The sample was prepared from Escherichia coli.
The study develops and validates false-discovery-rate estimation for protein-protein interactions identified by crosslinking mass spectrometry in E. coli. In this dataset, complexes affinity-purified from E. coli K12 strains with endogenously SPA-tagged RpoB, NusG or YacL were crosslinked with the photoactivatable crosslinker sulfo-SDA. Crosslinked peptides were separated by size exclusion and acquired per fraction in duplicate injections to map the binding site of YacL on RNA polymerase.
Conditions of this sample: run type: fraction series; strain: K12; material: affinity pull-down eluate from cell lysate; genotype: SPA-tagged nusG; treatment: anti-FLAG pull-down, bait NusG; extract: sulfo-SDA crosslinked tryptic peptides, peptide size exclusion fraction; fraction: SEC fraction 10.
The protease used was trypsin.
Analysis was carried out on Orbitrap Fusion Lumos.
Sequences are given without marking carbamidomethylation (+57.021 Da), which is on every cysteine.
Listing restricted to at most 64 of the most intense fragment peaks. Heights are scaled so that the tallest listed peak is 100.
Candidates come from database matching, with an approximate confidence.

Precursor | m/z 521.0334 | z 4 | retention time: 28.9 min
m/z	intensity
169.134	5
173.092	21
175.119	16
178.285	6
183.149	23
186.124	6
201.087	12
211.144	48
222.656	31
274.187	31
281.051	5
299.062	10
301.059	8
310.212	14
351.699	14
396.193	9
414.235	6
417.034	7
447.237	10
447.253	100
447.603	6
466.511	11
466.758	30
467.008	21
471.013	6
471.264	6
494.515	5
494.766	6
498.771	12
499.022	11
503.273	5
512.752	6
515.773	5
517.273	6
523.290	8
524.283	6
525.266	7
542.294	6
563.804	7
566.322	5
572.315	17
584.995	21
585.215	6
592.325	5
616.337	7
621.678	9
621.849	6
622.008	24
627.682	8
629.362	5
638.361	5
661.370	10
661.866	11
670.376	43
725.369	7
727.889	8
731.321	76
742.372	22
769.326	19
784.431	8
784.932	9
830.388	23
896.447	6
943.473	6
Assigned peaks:
ion	m/z
y1 +R	175.119
y3^2 +IR	222.656
y5^2 +EE	351.699
y8^2 +GRD	515.773
y9^2 +I	572.315
y10^2 +V	621.849
y11^2 +P	670.376
y11^3	447.253
y12^2 +D	727.889
y13^2 +L	784.431
y13^3	523.290
y15^3 +GK	584.995
y16^3 +Q	627.682
y16^4	471.013
y17^4 +E	503.273
b2 +AE	201.087
b7	742.372
y9-NH3^2	563.804
y11-H2O^2	661.370
y11-NH3^2	661.866
a2	173.092
int(GK)	186.124
int(PVI)	310.212
int(GKLD)	414.235
int(PVIGRD)	638.361
y16^4 iso1	471.264
y13^2 iso1	784.932
Plausible peptides:
* AEQGKLDPVIGRDEEIRR, 0.99
Modifications: none; Formula: C87H149N29O30; Error: +0.9 ppm; Bond coverage: 12 of 17; Species: Escherichia coli; Observed mass: 2080.104 Da; Order taken from the database: G4-K5, G11-D13, I16-R17